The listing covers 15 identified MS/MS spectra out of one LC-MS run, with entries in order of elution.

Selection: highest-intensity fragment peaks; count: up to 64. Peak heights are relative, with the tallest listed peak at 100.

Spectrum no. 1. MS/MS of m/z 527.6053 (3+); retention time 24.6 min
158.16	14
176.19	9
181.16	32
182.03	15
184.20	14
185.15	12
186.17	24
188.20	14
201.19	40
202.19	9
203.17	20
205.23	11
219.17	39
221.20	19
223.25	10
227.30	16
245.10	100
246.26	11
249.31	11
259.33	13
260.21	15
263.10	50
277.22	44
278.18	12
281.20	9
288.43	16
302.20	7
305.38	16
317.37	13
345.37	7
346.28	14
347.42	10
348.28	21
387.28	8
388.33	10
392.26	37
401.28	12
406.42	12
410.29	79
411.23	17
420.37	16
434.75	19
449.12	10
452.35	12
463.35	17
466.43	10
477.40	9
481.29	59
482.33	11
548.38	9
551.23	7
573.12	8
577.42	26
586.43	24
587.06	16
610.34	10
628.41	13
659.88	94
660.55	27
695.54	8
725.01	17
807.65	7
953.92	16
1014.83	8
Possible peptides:
1. [iTRAQ8plex]-TK[iTRAQ8plex]DFAM[Oxidation]ED | 90%
Peak labels: y2 = 263.10 | y3 = 410.29 | y4 = 481.29 | y5 = 628.41 | b1 = 406.42 | b3(2+) = 477.40 | b4(2+) = 551.23 | b5(2+) = 586.43 | b6(2+) = 659.88 | y3-H2O = 392.26 | y3 13C = 411.23 | y4 13C = 482.33

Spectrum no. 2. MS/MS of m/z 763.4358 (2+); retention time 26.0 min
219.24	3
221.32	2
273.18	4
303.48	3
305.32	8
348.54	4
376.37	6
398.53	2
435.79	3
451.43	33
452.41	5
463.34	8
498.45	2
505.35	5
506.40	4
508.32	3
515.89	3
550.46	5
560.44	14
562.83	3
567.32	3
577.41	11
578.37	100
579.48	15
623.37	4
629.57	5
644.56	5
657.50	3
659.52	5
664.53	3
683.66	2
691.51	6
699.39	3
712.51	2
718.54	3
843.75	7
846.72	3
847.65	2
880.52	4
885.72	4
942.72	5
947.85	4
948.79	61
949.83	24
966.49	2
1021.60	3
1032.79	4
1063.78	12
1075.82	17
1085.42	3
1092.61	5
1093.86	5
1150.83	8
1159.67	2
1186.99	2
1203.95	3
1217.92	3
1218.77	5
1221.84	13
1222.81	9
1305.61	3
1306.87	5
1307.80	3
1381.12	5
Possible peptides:
1. [iTRAQ8plex]-ASDPVSVDK[iTRAQ8plex] | 85%
Peak labels: y1 = 451.43 | y6 = 948.79 | y7 = 1063.78 | y8 = 1150.83 | b1 = 376.37 | b2 = 463.34 | b3 = 578.37 | b8 = 1075.82 | b3-H2O = 560.44 | b4-H2O = 657.50 | b7-H2O = 942.72 | a3 = 550.46 | y1 13C = 452.41 | b3 13C = 579.48 | y6 13C = 949.83

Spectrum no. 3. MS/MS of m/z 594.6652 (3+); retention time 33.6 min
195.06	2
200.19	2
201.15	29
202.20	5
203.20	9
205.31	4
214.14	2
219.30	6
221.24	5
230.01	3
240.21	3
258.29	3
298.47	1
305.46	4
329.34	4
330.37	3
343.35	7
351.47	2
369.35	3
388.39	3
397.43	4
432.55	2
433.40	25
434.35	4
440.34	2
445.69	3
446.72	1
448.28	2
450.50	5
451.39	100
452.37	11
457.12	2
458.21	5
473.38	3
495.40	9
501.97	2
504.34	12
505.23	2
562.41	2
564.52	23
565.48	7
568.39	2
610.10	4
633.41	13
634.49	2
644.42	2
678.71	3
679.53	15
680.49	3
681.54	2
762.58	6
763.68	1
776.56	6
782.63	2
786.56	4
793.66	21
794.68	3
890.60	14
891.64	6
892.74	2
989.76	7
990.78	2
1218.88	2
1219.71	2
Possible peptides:
1. [iTRAQ8plex]-QAEEQVNDLK[iTRAQ8plex] | 99%
Peak labels: y1 = 451.39 | y2 = 564.52 | y3 = 679.53 | y4 = 793.66 | y4(2+) = 397.43 | b1 = 433.40 | b2 = 504.34 | b3 = 633.41 | b4 = 762.58 | b5 = 890.60 | b6 = 989.76 | b6(2+) = 495.40 | b8(2+) = 610.10 | y4-NH3 = 776.56 | y6-H2O(2+) = 501.97 | b1 13C = 434.35 | y1 13C = 452.37 | b2 13C = 505.23 | y2 13C = 565.48 | b3 13C = 634.49 | y3 13C = 680.49 | b4 13C = 763.68 | y4 13C = 794.68 | b5 13C = 891.64 | b6 13C = 990.78

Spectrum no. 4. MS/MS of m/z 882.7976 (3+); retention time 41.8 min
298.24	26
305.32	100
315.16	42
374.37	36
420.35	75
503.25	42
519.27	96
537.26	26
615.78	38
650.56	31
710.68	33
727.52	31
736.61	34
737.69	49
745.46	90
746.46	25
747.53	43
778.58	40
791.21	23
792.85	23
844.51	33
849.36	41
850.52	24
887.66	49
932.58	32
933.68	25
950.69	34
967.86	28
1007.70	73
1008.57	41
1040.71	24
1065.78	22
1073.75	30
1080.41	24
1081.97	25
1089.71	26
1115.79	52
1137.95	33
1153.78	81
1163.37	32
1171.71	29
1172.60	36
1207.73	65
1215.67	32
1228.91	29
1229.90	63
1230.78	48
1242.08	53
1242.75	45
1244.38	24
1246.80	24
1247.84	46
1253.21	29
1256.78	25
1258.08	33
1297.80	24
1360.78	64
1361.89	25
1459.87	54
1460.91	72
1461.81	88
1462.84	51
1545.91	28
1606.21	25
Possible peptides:
1. [iTRAQ8plex]-DQTEATQEK[iTRAQ8plex]YVLEEAQR | 99%
Peak labels: y3 = 374.37 | y4 = 503.25 | y6 = 745.46 | y7 = 844.51 | y8 = 1007.70 | b1 = 420.35 | b4 = 778.58 | b6 = 950.69 | b8 = 1207.73 | b15(2+) = 1172.60 | b6-H2O = 932.58 | y11(2+) or b5 = 849.36 | y6 13C = 746.46 | y8 13C = 1008.57

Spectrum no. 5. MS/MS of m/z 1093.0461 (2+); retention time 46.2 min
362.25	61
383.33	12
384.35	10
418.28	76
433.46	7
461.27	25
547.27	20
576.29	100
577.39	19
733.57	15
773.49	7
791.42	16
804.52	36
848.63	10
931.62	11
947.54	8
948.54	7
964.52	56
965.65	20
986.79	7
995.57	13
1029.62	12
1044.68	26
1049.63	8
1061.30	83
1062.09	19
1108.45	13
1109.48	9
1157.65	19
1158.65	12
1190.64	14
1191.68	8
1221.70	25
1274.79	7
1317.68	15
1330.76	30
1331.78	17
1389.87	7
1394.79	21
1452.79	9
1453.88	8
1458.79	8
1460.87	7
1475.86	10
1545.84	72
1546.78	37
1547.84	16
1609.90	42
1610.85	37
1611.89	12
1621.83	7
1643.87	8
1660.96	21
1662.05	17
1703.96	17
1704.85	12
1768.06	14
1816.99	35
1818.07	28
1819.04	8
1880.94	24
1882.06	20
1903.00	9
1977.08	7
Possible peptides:
1. [iTRAQ8plex]-GVDSQGM[Oxidation]LLC[Carbamidomethyl]ASVEGVSR | 99%
Peak labels: y4 = 418.28 | y5 = 547.27 | y7 = 733.57 | y8 = 804.52 | y9 = 964.52 | y11 = 1190.64 | y13 = 1394.79 | y15 = 1609.90 | b1 = 362.25 | b2 = 461.27 | b3 = 576.29 | b5 = 791.42 | b6 = 848.63 | b7 = 995.57 | b8 = 1108.45 | b9 = 1221.70 | b11 = 1452.79 | b14 = 1768.06 | y9-NH3 = 947.54 | b5-H2O = 773.49 | b13-NH3 = 1621.83 | a2 = 433.46 | b3 13C = 577.39 | y9 13C = 965.65 | b8 13C = 1109.48 | y11 13C = 1191.68 | b11 13C = 1453.88 | y15 13C = 1610.85

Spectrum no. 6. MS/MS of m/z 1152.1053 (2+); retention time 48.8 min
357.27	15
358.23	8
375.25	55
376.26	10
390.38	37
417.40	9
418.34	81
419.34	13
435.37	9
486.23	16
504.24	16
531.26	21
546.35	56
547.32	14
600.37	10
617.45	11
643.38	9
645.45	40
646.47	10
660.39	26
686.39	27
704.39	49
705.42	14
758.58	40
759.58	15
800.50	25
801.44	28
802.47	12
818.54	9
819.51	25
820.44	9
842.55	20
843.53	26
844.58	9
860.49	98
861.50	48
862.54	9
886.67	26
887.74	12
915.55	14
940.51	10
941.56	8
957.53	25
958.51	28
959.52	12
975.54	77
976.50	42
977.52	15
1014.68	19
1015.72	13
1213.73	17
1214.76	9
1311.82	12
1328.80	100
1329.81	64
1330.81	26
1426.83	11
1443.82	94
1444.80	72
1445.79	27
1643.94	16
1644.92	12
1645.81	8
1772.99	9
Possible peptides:
1. [iTRAQ8plex]-IQVLQQQADDAEERAER | 90%
Peak labels: y3 = 375.25 | y4 = 531.26 | y5 = 660.39 | y7 = 860.49 | y8 = 975.54 | b1 = 418.34 | b2 = 546.35 | b3 = 645.45 | b4 = 758.58 | b5 = 886.67 | b6 = 1014.68 | b8 = 1213.73 | b9 = 1328.80 | b10 = 1443.82 | b12 = 1643.94 | b13 = 1772.99 | y3-H2O = 357.27 | y5-NH3 = 643.38 | y7-H2O = 842.55 | y7-NH3 = 843.53 | y8-H2O = 957.53 | y8-NH3 = 958.51 | b9-NH3 = 1311.82 | b10-NH3 = 1426.83 | a1 = 390.38 | a3 = 617.45 | y3 13C = 376.26 | b1 13C = 419.34 | b2 13C = 547.32 | b3 13C = 646.47 | b4 13C = 759.58 | y7-NH3 13C = 844.58 | y7 13C = 861.50 | b5 13C = 887.74 | y8-NH3 13C = 959.52 | y8 13C = 976.50 | b6 13C = 1015.72 | b8 13C = 1214.76 | b9 13C = 1329.81 | b10 13C = 1444.80 | b12 13C = 1644.92

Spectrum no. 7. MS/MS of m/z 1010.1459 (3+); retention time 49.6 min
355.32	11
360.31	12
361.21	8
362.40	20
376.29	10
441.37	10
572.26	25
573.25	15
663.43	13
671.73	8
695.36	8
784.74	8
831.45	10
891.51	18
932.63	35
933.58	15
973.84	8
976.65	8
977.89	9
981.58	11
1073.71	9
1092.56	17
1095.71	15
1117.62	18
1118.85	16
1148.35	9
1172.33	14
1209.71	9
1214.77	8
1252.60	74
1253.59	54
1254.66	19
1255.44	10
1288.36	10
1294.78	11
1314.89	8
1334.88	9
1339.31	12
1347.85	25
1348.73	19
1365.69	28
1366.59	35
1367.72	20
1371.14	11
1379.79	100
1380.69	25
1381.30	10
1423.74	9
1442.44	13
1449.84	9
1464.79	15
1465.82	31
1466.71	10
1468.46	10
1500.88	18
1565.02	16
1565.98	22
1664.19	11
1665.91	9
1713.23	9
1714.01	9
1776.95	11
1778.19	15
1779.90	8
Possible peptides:
1. [iTRAQ8plex]-TAERELLM[Oxidation]NADVIC[Carbamidomethyl]C[Carbamidomethyl]TC[Carbamidomethyl]VGAGDPR | 90%
Peak labels: y6 = 572.26 | y8 = 831.45 | y9 = 932.63 | y10 = 1092.56 | y11 = 1252.60 | y12 = 1365.69 | y13 = 1464.79 | b5 = 891.51 | b7 = 1117.62 | b10 = 1449.84 | b11 = 1565.02 | b13 = 1776.95 | a6 = 976.65 | y9 13C = 933.58 | y11 13C = 1253.59

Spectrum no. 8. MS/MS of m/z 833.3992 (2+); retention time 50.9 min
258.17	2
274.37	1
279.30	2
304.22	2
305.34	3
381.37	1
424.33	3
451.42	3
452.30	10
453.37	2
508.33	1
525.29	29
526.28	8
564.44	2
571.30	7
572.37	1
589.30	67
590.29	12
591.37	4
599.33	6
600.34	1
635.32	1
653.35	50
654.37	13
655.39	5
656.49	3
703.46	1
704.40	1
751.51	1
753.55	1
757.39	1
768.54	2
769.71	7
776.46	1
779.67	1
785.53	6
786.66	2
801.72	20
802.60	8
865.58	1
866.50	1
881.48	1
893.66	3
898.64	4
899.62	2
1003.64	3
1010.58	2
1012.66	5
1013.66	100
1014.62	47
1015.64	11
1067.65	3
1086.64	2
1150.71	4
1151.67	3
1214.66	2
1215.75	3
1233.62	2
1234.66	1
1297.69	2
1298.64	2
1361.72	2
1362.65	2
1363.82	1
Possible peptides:
1. [iTRAQ8plex]-FFGEIDPSM[Oxidation]M[Oxidation]R | 99%
Peak labels: y5 = 653.35 | y9 = 1067.65 | b3 = 656.49 | b4 = 785.53 | b5 = 898.64 | b6 = 1013.66 | y2-NH3 = 305.34 | y3-H2O = 451.42 | y9-H2O(2+) = 525.29 | a1 = 424.33 | b1 or y3-NH3 = 452.30 | y5 13C = 654.37 | b4 13C = 786.66 | b5 13C = 899.62 | b6 13C = 1014.62

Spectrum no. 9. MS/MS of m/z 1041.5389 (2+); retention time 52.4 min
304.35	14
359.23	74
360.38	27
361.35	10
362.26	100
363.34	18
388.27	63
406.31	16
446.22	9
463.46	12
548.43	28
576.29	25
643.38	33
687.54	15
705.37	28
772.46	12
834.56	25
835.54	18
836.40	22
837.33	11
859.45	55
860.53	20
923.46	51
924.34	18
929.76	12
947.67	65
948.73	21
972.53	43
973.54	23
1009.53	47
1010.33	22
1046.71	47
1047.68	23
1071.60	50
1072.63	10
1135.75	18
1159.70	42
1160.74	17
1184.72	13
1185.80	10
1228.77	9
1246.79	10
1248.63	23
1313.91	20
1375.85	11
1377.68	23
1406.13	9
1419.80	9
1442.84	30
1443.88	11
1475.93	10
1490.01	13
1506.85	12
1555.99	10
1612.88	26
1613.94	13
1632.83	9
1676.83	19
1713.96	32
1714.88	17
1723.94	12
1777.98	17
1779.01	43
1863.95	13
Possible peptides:
1. [iTRAQ8plex]-TGLEELVLSEM[Oxidation]NSPSR | 99%
Peak labels: y3 = 359.23 | y4 = 446.22 | y7 = 836.40 | y8 = 923.46 | y10 = 1135.75 | y11 = 1248.63 | y12 = 1377.68 | y13 = 1506.85 | y15 = 1676.83 | b1 = 406.31 | b2 = 463.46 | b3 = 576.29 | b4 = 705.37 | b5 = 834.56 | b6 = 947.67 | b7 = 1046.71 | b8 = 1159.70 | b9 = 1246.79 | b10 = 1375.85 | b13 = 1723.94 | b4-H2O = 687.54 | b9-H2O = 1228.77 | a3 = 548.43 | y7 13C = 837.33 | y8 13C = 924.34 | b6 13C = 948.73 | b7 13C = 1047.68 | b8 13C = 1160.74

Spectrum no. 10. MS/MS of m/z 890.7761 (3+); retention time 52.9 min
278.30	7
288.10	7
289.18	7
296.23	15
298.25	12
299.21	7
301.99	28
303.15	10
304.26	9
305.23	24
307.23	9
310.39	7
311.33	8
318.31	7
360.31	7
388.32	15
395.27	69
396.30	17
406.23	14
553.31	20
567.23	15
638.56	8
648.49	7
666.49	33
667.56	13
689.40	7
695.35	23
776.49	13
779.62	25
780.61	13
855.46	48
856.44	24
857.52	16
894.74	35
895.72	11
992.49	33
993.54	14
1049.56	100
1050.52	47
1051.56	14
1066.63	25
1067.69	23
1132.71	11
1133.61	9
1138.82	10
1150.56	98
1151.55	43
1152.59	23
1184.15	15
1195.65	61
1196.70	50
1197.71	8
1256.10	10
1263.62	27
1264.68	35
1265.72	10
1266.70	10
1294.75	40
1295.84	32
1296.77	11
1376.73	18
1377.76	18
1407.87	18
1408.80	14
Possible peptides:
1. [iTRAQ8plex]-TFLLDGDEVIITGHC[Carbamidomethyl]QGDGYR | 99%
Peak labels: y3 = 395.27 | y5 = 567.23 | y6 = 695.35 | y7 = 855.46 | y8 = 992.49 | y9 = 1049.56 | y10 = 1150.56 | y11 = 1263.62 | y12 = 1376.73 | b1 = 406.23 | b2 = 553.31 | b3 = 666.49 | b4 = 779.62 | b5 = 894.74 | b7 = 1066.63 | b8 = 1195.65 | b9 = 1294.75 | b10 = 1407.87 | b18(2+) = 1138.82 | b3-H2O = 648.49 | a3 = 638.56 | y3 13C = 396.30 | b3 13C = 667.56 | b4 13C = 780.61 | y7 13C = 856.44 | b5 13C = 895.72 | y8 13C = 993.54 | y9 13C = 1050.52 | y10 13C = 1151.55 | b8 13C = 1196.70 | b9 13C = 1295.84 | y12 13C = 1377.76 | b10 13C = 1408.80

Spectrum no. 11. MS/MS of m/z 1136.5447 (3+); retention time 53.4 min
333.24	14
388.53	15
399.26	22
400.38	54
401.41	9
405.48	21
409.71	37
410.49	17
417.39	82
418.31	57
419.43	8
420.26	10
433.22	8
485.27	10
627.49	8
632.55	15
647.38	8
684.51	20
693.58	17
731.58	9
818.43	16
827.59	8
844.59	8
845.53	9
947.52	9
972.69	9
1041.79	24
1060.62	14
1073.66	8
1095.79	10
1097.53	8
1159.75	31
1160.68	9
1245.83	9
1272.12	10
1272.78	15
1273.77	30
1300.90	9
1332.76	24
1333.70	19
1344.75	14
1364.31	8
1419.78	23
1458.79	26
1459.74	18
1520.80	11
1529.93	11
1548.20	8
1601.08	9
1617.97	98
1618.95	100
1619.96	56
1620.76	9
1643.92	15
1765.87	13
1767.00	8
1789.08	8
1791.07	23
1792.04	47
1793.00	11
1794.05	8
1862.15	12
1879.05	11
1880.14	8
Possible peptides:
1. [iTRAQ8plex]-M[Oxidation]GHGDEIVLADANFPTSSIC[Carbamidomethyl]QC[Carbamidomethyl]GPIEIR | 98%
Peak labels: y3 = 417.39 | y5 = 627.49 | y6 = 684.51 | y7 = 844.59 | y8 = 972.69 | y10 = 1245.83 | y11 = 1332.76 | y12 = 1419.78 | y13 = 1520.80 | y16 = 1879.05 | b5 = 818.43 | b5(2+) = 409.71 | b6 = 947.52 | b7 = 1060.62 | b8 = 1159.75 | b9 = 1272.78 | b11 = 1458.79 | b12 = 1529.93 | b13 = 1643.92 | b14 = 1791.07 | y3-H2O = 399.26 | y3-NH3 = 400.38 | y7-NH3 = 827.59 | b21-H2O(2+) = 1273.77 | y3-NH3 13C = 401.41 | b8 13C = 1160.68 | y11 13C = 1333.70 | b11 13C = 1459.74 | y16 13C = 1880.14

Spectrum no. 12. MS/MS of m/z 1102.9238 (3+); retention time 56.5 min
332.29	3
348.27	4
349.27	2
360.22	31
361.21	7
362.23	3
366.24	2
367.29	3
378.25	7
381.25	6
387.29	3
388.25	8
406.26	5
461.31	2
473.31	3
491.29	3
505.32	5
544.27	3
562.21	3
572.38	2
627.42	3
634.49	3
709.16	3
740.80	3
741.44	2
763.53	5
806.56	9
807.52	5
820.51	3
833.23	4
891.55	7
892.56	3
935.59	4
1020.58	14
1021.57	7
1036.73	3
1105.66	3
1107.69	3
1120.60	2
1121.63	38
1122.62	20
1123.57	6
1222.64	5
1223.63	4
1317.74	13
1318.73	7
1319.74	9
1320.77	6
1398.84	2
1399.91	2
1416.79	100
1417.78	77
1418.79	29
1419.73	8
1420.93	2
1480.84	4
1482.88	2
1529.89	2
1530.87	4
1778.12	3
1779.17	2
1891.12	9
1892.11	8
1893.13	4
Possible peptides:
1. [iTRAQ8plex]-TVEEGAETPVYLALLPPDATEPHGQLVR | 99%
Peak labels: y3 = 387.29 | y5 = 572.38 | y7 = 806.56 | y8 = 935.59 | y10 = 1107.69 | y11 = 1222.64 | y12 = 1319.74 | y13 = 1416.79 | y13(2+) = 709.16 | y14 = 1529.89 | b1 = 406.26 | b2 = 505.32 | b3 = 634.49 | b4 = 763.53 | b5 = 820.51 | b6 = 891.55 | b7 = 1020.58 | b8 = 1121.63 | b10 = 1317.74 | b11 = 1480.84 | b14 = 1778.12 | b15 = 1891.12 | y13-H2O = 1398.84 | a1 = 378.25 | y7 13C = 807.52 | b6 13C = 892.56 | b7 13C = 1021.57 | b8 13C = 1122.62 | y11 13C = 1223.63 | b10 13C = 1318.73 | y12 13C = 1320.77 | y13-H2O 13C = 1399.91 | y13 13C = 1417.78 | b14 13C = 1779.17 | b15 13C = 1892.11

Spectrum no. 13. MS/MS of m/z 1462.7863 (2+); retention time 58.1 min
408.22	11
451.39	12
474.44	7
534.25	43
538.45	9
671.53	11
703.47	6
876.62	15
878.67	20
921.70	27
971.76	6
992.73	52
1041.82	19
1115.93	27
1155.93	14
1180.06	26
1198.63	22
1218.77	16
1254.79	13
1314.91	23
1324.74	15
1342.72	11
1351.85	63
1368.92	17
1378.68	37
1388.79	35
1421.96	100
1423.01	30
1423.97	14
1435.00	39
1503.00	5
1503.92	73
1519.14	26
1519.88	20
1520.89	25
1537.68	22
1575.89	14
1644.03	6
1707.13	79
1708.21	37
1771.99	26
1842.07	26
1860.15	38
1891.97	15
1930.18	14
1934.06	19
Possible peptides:
1. [iTRAQ8plex]-SAAPVM[Oxidation]DLLGLDAPVAC[Carbamidomethyl]SIANSK[iTRAQ8plex] | 90%
Peak labels: y1 = 451.39 | y2 = 538.45 | y11 = 1421.96 | y14 = 1707.13 | b3 = 534.25 | b7 = 992.73 | b9 = 1218.77 | b11 = 1388.79 | b12 = 1503.92 | b16 = 1842.07 | y12-NH3 = 1519.88 | a14 = 1644.03 | y11 13C = 1423.01 | y14 13C = 1708.21

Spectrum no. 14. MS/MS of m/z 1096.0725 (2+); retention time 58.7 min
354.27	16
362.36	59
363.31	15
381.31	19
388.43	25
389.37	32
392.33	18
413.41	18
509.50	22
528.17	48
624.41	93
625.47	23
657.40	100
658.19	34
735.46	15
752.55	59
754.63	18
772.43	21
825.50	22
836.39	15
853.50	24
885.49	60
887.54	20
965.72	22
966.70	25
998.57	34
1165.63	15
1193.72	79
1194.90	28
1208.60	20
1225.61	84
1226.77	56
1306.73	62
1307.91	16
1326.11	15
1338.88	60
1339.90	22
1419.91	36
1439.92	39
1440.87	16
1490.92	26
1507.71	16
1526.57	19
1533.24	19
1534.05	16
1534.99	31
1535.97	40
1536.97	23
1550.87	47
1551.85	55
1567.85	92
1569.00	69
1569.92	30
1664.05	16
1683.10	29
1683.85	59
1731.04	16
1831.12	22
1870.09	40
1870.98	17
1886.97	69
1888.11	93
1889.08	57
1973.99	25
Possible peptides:
1. [iTRAQ8plex]-GFDQTINLILDESHER | 99%
Peak labels: y4 = 528.17 | y5 = 657.40 | y6 = 772.43 | y7 = 885.49 | y8 = 998.57 | y10 = 1225.61 | y11 = 1338.88 | y12 = 1439.92 | y13 = 1567.85 | y14 = 1683.10 | b1 = 362.36 | b2 = 509.50 | b3 = 624.41 | b4 = 752.55 | b5 = 853.50 | b6 = 966.70 | b8 = 1193.72 | b9 = 1306.73 | b10 = 1419.91 | b11 = 1534.99 | b12 = 1664.05 | b14 = 1888.11 | y10-NH3 = 1208.60 | y13-NH3 = 1550.87 | b4-NH3 = 735.46 | b5-NH3 = 836.39 | b14-H2O = 1870.09 | a5 = 825.50 | b1 13C = 363.31 | b3 13C = 625.47 | b8 13C = 1194.90 | y10 13C = 1226.77 | b9 13C = 1307.91 | y11 13C = 1339.90 | y12 13C = 1440.87 | y13-NH3 13C = 1551.85 | y13 13C = 1569.00 | b14 13C = 1889.08

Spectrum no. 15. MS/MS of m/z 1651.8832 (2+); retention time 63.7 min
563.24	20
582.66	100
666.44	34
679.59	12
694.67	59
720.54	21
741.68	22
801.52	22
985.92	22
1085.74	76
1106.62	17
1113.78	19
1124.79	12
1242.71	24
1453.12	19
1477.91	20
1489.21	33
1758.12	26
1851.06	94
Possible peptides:
1. [iTRAQ8plex]-YLLQYQEPIPC[Carbamidomethyl]EQLVTALC[Carbamidomethyl]DIK[iTRAQ8plex] | 90%
Peak labels: y3 = 679.59 | y7 = 1124.79 | y13 = 1851.06 | b3 = 694.67 | b5 = 985.92 | b6 = 1113.78 | b7 = 1242.71 | b9 = 1453.12 | y7-H2O = 1106.62 | a3 = 666.44 | a6 = 1085.74

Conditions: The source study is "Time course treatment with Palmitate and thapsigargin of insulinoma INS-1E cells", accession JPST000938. Organism: Rattus rattus. The sample: material: INS-1E insulinoma cells; strain: INS-1E. Digestion protease: trypsin. Recorded with CID fragmentation (instrument: LTQ Orbitrap Velos). Fragment masses are of low resolution, good to about 0.5 m/z.